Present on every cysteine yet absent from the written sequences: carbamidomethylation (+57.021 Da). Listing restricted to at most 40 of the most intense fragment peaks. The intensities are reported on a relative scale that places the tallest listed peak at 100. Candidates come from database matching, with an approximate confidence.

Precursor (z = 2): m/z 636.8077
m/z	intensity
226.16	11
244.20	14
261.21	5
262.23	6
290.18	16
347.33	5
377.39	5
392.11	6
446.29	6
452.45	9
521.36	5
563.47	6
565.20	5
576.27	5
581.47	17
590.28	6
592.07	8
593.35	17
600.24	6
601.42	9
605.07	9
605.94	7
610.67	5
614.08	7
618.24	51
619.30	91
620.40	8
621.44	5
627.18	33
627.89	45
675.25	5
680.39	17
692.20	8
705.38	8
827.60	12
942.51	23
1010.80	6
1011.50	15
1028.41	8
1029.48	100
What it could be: {"NESDFVEALDK[Label:13C(6)]": 0.99}
PTMs: a heavy SILAC label on K11
Theoretical neutral mass: 1271.5977 Da
Explained intensity: 49%
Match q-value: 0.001
Source protein: Vacuolar transporter chaperone 3 complex subunit 3 (VTC3, Q02725)
Position in protein: 48-58
Taxon: Saccharomyces cerevisiae
Residues whose order the peaks leave open: N1-E2, A8-K11
Ions assigned:
y9 1029.48
p-H2O++ 627.89
y8 942.51
b5 593.35
y6 680.39
y5 581.47
y9-H2O 1011.50
b2 244.20
y7 827.60
b2-H2O 226.16
y4 452.45
b6 692.20
b4 446.29
y5-H2O 563.47
b5-NH3 576.27
b6-NH3 675.25

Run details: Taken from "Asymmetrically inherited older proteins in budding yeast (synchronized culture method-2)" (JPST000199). The sample was sourced from Saccharomyces cerevisiae. Experimental condition: run type: fraction series; material: daughter cells; time: one synchronized cell cycle from virgin G1 cells; fraction: 1. Proteins were cut into peptides with trypsin. The peptides were measured on LTQ Orbitrap. Expect fragment mass errors of up to 0.5 m/z.